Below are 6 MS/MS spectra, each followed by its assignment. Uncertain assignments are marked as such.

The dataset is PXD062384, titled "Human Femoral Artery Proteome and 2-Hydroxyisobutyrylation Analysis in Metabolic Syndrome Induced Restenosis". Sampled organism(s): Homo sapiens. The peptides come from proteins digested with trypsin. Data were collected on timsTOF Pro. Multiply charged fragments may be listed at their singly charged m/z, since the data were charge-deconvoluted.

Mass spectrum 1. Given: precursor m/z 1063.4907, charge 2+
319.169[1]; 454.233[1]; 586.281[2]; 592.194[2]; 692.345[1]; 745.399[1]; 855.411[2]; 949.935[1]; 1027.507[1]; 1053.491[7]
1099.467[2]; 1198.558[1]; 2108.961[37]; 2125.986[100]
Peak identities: 454.233 [b4-NH3]; 586.281 [b5]; 692.345 [y6]; 855.411 [y7]; 949.935 [y16++]; 1027.507 [b9]; 1099.467 [y9]; 1198.558 [y10]; 2125.986 [precursor]
Suggested sequence: QVKDN(deam)ENVVN(deam)EYSSELEK (prob. 0.80); or anything else (prob. 0.20)

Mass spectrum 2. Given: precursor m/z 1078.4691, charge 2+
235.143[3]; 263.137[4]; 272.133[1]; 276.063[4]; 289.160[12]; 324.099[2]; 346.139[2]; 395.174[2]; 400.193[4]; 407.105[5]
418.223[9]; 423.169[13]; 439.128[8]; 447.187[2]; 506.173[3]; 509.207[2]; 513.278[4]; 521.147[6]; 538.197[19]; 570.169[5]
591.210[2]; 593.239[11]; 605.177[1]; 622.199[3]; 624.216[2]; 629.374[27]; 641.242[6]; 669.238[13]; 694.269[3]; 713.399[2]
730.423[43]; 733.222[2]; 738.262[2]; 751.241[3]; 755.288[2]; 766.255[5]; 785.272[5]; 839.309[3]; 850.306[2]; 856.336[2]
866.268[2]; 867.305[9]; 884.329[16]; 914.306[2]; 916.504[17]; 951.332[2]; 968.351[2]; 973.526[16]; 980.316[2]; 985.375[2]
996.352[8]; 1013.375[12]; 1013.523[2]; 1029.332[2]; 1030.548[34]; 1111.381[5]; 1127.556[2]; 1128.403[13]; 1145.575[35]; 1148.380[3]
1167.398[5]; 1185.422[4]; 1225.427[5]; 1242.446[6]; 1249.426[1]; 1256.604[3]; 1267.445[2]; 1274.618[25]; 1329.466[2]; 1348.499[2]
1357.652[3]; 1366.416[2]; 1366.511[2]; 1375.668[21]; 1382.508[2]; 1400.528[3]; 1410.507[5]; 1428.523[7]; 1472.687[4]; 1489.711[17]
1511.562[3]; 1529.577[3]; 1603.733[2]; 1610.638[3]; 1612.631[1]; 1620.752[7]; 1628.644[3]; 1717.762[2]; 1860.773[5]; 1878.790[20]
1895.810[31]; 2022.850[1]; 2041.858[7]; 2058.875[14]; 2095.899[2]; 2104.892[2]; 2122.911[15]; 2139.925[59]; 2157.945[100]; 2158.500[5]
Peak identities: 235.143 [a2]; 263.137 [b2]; 272.133 [y2-NH3]; 289.160 [y2]; 395.174 [a3]; 400.193 [y3-NH3]; 423.169 [b3]; 439.128 [int(YC(cam)D)]; 513.278 [y4-NH3]; 538.197 [b4]; 629.374 [y5]; 713.399 [y6-NH3]; 730.423 [y6]; 916.504 [y7]; 973.526 [y8]; 1013.523 [y9-NH3]; 1030.548 [y9]; 1127.556 [y10]; 1256.604 [y11]; 1357.652 [y12]
Suggested sequence: VYC(cam)DM(ox)NTEN(-nh3)GGWTVIQNR (prob. 0.20); or VYC(cam)DM(ox)N(-nh3)TENGGWTVIQNR (prob. 0.20); or anything else (prob. 0.60)

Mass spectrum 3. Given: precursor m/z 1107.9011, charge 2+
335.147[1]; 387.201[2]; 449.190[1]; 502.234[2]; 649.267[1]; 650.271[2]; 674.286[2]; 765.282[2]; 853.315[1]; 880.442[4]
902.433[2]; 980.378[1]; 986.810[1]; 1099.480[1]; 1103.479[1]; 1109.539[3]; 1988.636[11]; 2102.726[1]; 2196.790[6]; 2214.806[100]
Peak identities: 335.147 [y2]; 387.201 [b3]; 449.190 [y3]; 502.234 [b4]; 649.267 [y5]; 674.286 [b6]; 980.378 [y8]; 1988.636 [y17]; 2214.806 [precursor]
Suggested sequence: LLC(cam)N(deam)GDNDC(cam)GDQ(deam)SDEANC(cam)R (prob. 0.65); or LLC(cam)N(deam)GDN(deam)DC(cam)GDQSDEANC(cam)R (prob. 0.15); or LLC(cam)N(deam)GDNDC(cam)GDQSDEAN(deam)C(cam)R (prob. 0.10)

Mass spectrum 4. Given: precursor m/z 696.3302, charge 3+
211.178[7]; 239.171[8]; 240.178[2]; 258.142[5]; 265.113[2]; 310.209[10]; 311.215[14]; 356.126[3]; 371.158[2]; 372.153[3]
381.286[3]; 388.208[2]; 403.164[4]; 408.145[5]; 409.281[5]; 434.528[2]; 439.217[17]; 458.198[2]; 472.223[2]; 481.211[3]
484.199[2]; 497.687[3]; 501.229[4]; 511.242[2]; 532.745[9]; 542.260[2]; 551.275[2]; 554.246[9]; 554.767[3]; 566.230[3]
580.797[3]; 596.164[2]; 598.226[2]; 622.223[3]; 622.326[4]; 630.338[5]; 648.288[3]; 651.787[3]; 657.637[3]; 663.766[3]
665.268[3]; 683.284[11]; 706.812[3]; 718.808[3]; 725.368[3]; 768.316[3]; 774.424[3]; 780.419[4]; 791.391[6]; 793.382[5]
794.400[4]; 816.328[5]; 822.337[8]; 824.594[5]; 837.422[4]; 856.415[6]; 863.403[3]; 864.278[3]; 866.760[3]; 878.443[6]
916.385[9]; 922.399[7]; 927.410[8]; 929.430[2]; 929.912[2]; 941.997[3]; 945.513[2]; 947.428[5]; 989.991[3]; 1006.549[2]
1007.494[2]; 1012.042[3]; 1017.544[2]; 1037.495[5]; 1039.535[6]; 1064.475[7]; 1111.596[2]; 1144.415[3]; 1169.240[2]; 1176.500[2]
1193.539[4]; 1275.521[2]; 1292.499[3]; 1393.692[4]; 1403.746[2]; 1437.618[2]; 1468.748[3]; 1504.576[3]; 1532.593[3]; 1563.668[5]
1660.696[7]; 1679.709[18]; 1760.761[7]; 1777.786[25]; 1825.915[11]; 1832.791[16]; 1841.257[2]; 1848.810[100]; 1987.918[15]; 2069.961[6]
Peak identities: 211.178 [a2]; 239.171 [b2]; 258.142 [y2-H2O]; 310.209 [b3]; 372.153 [int(NQE)]; 381.286 [a4]; 409.281 [b4]; 439.217 [y3]; 532.745 [y8++]; 554.246 [y4]; 580.797 [b10++]; 665.268 [y5-H2O]; 683.284 [y5]; 718.808 [y11++]; 780.419 [b7]; 916.385 [y15-NH3++]; 927.410 [y7]; 1064.475 [y8]; 1176.500 [y9-NH3]; 1660.696 [y13-H2O]; 1760.761 [y14-NH3]; 1777.786 [y14]; 1848.810 [y15]
Suggested sequence: (+26)-VLAVNQENEHLMEDYEK (prob. 0.85); or anything else (prob. 0.15)
Residues the ladder does not order: V1-L2, N5-Q6, N8-E9, L11-M12, Y15-K17

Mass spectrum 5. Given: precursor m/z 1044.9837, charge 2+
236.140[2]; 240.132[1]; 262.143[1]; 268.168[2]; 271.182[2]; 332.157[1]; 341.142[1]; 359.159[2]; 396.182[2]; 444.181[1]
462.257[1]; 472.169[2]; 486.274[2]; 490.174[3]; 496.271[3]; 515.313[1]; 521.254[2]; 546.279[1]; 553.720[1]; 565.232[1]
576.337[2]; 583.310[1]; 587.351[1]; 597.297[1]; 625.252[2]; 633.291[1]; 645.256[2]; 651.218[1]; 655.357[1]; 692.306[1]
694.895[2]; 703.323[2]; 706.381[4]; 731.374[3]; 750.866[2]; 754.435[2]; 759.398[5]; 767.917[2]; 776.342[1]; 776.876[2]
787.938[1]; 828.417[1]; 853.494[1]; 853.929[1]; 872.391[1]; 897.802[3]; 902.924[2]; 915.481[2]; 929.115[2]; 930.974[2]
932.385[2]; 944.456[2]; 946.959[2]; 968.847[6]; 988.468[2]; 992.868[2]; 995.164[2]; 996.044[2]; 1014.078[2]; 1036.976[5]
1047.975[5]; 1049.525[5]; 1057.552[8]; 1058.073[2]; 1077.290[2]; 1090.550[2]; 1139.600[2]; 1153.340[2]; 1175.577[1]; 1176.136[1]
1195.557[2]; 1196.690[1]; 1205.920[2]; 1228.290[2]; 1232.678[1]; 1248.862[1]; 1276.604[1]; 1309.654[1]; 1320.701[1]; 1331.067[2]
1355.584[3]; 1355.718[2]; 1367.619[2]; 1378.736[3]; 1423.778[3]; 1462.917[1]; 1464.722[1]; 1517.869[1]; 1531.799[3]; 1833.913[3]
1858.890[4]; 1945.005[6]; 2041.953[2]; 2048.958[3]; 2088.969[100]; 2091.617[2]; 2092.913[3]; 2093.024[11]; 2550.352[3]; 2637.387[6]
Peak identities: -
Suggested sequence: no confident match

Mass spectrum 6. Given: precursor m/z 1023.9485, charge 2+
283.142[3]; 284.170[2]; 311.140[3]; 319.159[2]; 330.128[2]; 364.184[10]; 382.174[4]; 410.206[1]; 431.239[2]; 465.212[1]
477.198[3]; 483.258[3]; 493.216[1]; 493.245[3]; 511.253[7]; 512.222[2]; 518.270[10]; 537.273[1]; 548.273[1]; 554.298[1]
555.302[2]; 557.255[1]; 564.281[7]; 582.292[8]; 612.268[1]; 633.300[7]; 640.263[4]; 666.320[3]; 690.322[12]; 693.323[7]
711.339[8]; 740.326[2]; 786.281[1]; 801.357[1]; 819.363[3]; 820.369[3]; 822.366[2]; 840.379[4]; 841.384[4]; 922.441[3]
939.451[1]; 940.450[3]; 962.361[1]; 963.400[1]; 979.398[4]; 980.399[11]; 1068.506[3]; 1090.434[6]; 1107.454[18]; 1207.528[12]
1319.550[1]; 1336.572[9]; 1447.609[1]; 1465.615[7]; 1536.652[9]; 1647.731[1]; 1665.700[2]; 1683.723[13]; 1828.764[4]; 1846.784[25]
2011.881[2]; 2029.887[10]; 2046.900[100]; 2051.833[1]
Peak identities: 283.142 [int(YF-CO)]; 284.170 [y2]; 311.140 [int(YF)]; 330.128 [int(AEE)]; 364.184 [b3]; 382.174 [int(YFA)]; 410.206 [int(VYF)]; 431.239 [y3]; 477.198 [int(FAEE)]; 493.245 [b4-H2O]; 511.253 [b4]; 518.270 [y4]; 554.298 [a5]; 564.281 [b5-H2O]; 582.292 [b5]; 633.300 [y5]; 690.322 [y6]; 693.323 [b6-H2O]; 711.339 [b6]; 801.357 [y7-H2O]; 819.363 [y7]; 822.366 [b7-H2O]; 840.379 [b7]; 841.384 [b7 isotope]; 939.451 [b8]; 962.361 [y8-NH3]; 979.398 [y8]; 1068.506 [b9]; 1090.434 [y9-H2O]; 1207.528 [y10]; 1336.572 [y11]; 1465.615 [y12]; 1536.652 [y13]; 1665.700 [y14-H2O]; 1683.723 [y14]; 1828.764 [y15-H2O]; 1846.784 [y15]
Suggested sequence: TVYFAEEVQ(deam)C(cam)EGN(deam)SFHK (prob. 0.80); or anything else (prob. 0.20)